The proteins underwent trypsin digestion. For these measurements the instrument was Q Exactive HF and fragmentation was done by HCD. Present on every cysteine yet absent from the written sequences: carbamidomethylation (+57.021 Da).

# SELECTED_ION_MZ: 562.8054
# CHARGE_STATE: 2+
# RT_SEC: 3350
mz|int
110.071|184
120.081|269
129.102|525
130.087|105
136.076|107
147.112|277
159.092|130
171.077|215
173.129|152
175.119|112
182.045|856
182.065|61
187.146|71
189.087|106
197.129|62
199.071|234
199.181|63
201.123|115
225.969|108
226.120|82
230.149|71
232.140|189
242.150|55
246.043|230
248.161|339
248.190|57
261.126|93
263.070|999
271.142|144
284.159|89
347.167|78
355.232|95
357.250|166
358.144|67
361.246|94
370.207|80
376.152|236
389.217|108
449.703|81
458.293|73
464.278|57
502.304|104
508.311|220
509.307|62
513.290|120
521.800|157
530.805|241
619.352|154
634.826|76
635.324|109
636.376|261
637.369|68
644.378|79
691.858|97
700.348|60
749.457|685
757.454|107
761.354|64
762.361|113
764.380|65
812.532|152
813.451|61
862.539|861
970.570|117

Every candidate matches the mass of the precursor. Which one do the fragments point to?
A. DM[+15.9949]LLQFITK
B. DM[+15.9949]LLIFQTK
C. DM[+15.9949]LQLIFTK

The answer is A. Compare the matched b and y ions: 10 for A, 7 for B and 7 for C.

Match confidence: 0.99
Labelled peaks:
- b2, 263.07
- y7, 862.54
- y6, 749.46
- y1-H2O, 129.10
- y2, 248.16
- y1, 147.11
- imm. F, 120.08
- y5, 636.38
- precursor-CH4SO²⁺, 530.81
- b3, 376.15
- b2-CH4SO, 199.07
- y4, 508.31
- y5-NH3, 619.35
- int. LQF, 389.22
- y1-NH3, 130.09
- int. LLQF, 502.30
- int. LLQ, 355.23
- y3, 361.25
- int. M[+15.9949]L, 261.13
- y2-H2O, 230.15
- b3-H2O, 358.14
- b6, 764.38
- b7-CH4SO, 813.45
- int. LQ, 242.15